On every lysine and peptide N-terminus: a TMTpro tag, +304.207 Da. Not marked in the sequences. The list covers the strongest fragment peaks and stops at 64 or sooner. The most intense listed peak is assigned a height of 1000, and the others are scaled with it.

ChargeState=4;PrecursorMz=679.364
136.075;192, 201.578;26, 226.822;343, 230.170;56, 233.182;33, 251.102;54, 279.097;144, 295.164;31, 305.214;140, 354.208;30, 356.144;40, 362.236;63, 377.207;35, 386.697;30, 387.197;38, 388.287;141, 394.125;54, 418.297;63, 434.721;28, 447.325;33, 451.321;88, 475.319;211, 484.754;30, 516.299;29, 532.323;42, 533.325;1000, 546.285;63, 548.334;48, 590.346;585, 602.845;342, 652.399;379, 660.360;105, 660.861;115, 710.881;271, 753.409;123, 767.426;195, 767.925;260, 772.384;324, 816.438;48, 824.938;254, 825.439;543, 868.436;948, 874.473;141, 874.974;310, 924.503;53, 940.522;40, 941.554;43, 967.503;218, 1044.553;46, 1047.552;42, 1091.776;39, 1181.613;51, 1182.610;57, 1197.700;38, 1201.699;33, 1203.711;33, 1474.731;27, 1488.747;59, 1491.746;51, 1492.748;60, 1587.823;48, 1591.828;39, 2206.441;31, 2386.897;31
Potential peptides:
  GIDYDVVDLTDKPEEIER	99%
Modifications: only the fixed ones
Molecular formula: C107[13C]14H194N24[15N]4O41
Monoisotopic mass: 2713.4307 Da
Cleavages seen: 13 of 17
Order not fixed by the main ion series: P13-E14, E15-R18
Assigned peaks: 546.285 is y4, 772.384 is y6, 386.697 is y6++, 602.845 is y7++, 660.360 is y8++, 710.881 is y9++, 767.426 is y10++, 824.938 is y11++, 874.473 is y12++, 362.236 is b1, 475.319 is b2, 590.346 is b3, 753.409 is b4, 868.436 is b5, 967.503 is b6, 1492.748 is b11-H2O, 447.325 is a2, 251.102 is DY-CO internal, 279.097 is DY internal, 356.144 is PEE internal, 394.125 is DYD internal, 548.334 is DK internal, 136.075 is immonium Y, 305.214 is intact tag, 660.861 is y8++ isotope, 767.925 is y10++ isotope

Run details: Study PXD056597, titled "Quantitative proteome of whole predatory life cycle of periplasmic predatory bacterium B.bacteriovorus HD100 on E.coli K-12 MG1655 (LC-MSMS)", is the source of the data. Organism(s): Bdellovibrio bacteriovorus HD100. Sample conditions: strain: HD100 and K-12 MG1655; material: cell pellet; genotype: wild type; medium: Ca/HEPES buffer. The proteins had been digested by trypsin. Instrument: Orbitrap Fusion Lumos.